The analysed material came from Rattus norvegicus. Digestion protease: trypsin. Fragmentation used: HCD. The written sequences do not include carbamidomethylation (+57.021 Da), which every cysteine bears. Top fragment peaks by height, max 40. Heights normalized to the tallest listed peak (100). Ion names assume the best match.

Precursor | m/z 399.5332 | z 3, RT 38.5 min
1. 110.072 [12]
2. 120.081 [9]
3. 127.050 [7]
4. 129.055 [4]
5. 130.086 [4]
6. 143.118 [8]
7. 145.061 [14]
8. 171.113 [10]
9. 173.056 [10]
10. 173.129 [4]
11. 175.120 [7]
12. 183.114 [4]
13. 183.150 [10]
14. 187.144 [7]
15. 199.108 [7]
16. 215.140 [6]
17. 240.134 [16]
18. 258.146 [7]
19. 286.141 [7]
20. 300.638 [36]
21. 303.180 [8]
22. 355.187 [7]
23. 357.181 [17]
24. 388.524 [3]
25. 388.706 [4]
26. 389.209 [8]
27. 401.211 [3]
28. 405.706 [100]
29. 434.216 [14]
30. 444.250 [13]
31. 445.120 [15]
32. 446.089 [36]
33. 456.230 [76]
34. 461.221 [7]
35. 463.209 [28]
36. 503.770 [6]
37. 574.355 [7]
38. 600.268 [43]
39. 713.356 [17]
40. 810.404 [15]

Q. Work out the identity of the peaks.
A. 110.072: Imm-H | 143.118: int. GL-CO | 145.061: a2 | 171.113: int. GL | 173.056: b2 | 175.120: y1 | 187.144: int. LT-CO | 199.108: int. TP | 215.140: int. LT | 258.146: a3 | 286.141: b3 | 300.638: y5²⁺ | 303.180: y3 | 357.181: y6²⁺ | 405.706: y7²⁺ | 456.230: y8²⁺ | 463.209: y4 | 503.770: y9-H2O²⁺ | 600.268: y5 | 713.356: y6 | 810.404: y7

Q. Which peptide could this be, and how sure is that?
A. {"DGLTPLHCGAR": 0.99}